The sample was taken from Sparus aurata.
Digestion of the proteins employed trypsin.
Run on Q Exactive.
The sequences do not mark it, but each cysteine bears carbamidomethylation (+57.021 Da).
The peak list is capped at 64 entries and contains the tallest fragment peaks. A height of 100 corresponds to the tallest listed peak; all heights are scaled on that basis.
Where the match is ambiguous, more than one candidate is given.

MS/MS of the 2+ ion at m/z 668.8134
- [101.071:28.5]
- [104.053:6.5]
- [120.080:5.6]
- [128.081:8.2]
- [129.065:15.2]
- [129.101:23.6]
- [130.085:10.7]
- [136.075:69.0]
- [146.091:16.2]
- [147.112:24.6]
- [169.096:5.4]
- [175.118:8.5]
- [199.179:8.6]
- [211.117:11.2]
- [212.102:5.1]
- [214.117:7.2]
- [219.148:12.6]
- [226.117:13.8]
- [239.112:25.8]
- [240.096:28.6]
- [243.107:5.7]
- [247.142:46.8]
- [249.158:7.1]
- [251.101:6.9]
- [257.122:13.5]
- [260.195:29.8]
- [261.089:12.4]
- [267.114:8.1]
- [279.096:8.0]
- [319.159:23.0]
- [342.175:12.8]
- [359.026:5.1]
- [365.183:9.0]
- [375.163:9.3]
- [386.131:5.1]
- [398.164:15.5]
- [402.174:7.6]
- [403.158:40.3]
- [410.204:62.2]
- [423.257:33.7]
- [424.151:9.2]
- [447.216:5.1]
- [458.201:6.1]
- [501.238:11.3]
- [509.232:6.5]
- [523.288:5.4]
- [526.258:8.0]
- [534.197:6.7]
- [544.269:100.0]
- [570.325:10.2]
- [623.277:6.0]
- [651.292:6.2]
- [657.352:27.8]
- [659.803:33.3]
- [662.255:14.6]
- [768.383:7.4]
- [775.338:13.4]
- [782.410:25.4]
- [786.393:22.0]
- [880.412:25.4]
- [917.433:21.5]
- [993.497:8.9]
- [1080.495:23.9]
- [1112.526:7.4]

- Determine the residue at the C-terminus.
  Lysine, i.e. K.

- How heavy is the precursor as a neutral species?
  In daltons, 1335.612, from (m/z − 1.00728) × 2.

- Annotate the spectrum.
  a1 (101.071); imm M (104.053); y1-H2O (129.101); y1-NH3 (130.085); imm Y (136.075); y1 (147.112); PQ internal (226.117); b2-H2O (239.112); b2-NH3 (240.096); b2 (257.122); ME internal (261.089); y3 (319.159); PQGD internal (398.164); b3-H2O (402.174); b3-NH3 (403.158); YME internal (424.151); y4 (447.216); y5-H2O (526.258); b4-NH3 (534.197); y5 (544.269); y6 (657.352); p-H2O 2+ (659.803); b5-H2O (662.255); y7-H2O (768.383); b6-H2O (775.338); y7 (786.393); y8 (917.433); y9 (1080.495)

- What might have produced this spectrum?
  QQYMELPQGDK
P(correct): 99%
Alternative assignments: none

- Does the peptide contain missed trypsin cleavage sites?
  Zero missed sites.